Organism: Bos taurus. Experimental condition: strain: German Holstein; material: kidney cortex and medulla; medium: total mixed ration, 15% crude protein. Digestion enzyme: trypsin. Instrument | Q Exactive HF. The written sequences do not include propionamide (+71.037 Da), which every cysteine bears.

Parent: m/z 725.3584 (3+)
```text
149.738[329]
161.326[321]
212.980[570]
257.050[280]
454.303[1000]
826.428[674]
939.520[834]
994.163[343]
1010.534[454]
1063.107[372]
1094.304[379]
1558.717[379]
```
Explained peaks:
454.303: y4
939.520: y8
826.428: y7
1010.534: y9
Top hit: KSESMGVESQTALEENPPLK, probability 60%; else something unlisted, probability 40%